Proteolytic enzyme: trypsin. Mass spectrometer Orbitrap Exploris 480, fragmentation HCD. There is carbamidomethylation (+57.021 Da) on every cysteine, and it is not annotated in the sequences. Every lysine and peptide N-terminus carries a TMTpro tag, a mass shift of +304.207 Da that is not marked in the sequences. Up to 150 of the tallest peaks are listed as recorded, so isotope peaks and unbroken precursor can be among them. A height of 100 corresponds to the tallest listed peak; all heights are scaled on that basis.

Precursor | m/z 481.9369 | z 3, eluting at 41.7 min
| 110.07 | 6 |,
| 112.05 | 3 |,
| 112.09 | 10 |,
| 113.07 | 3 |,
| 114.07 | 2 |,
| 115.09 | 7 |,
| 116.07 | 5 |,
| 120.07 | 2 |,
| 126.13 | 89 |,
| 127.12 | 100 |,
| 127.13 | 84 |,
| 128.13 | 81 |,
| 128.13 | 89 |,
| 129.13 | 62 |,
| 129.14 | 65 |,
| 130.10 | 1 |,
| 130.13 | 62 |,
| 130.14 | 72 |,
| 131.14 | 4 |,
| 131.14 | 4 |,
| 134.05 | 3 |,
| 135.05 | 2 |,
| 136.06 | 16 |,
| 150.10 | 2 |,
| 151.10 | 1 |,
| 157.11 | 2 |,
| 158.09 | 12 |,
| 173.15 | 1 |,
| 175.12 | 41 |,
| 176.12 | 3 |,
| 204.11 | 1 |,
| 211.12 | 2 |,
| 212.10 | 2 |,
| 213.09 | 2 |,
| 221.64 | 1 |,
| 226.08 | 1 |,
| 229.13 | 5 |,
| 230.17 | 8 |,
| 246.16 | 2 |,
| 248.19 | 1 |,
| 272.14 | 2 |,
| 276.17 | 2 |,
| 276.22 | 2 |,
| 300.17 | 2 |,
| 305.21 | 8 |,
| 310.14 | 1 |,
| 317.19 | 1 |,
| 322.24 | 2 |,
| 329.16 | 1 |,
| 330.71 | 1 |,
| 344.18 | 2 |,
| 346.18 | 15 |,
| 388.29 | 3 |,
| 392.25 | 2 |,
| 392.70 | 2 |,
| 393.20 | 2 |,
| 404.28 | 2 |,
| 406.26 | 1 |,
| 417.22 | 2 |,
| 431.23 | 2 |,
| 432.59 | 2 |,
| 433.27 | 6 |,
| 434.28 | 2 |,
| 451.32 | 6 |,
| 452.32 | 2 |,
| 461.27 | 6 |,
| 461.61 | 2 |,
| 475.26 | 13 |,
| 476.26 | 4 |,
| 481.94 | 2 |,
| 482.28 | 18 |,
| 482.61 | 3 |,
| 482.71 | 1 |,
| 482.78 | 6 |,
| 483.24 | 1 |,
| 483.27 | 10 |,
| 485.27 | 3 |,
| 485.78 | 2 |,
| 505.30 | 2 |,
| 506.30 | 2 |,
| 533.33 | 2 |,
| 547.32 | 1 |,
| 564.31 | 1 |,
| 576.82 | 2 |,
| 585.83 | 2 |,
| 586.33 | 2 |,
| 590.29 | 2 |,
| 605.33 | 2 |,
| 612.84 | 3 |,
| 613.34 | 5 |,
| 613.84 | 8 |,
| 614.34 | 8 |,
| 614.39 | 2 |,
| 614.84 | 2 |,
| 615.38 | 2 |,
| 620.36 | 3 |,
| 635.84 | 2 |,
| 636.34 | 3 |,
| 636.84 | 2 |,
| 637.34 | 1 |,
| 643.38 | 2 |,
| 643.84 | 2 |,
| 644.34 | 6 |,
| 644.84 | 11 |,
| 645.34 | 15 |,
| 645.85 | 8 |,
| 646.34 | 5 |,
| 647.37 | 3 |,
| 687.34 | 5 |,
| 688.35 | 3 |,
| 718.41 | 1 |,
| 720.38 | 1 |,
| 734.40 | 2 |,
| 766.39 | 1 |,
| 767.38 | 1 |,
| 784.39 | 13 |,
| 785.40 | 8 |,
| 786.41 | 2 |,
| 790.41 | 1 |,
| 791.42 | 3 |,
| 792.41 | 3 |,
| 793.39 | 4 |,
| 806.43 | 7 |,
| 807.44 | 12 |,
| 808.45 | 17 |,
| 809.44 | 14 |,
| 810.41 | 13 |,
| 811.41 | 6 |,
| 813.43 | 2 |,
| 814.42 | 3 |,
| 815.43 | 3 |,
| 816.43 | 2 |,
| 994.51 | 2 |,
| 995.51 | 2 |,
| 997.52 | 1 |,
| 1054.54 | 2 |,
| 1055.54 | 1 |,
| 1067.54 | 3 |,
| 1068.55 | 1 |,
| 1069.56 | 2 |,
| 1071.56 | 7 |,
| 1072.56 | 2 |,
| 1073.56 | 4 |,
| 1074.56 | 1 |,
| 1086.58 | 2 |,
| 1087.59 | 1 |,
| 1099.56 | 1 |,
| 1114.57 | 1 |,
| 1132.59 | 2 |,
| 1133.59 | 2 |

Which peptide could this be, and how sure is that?
QARPPDASAAR
Posterior probability: 99%

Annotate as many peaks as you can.
112.09: R-NH3 immonium
126.13: reporter
127.12: reporter
127.13: reporter
128.13: reporter
128.13: reporter
129.13: reporter
129.14: reporter
130.13: reporter
130.14: reporter
131.14: reporter
131.14: reporter
157.11: y1-H2O
158.09: y1-NH3
175.12: y1
176.12: y1 iso1
229.13: y2-NH3
246.16: y2
300.17: y3-NH3
305.21: cleaved tag
310.14: int PPD
317.19: y3
330.71: b3^2
344.18: y7^2
392.70: y8^2
393.20: y8^2 iso1
433.27: b1
434.28: b1 iso1
475.26: y5
476.26: y5 iso1
481.94: precursor^3
485.27: b6^2
485.78: b6^2 iso1
564.31: b8^2
590.29: y6
643.38: b3-NH3
687.34: y7
688.35: y7 iso1
766.39: y8-H2O
767.38: y8-NH3
784.39: y8
785.40: y8 iso1
786.41: y8 iso2
994.51: y10-NH3

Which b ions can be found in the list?
b1, b3, b6 and b8.

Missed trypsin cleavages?
Zero missed sites.

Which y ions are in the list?
y1, y2, y3, y5, y6, y7 and y8.

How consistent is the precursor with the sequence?
The error is -1.8 ppm relative to the theoretical m/z of 481.9378.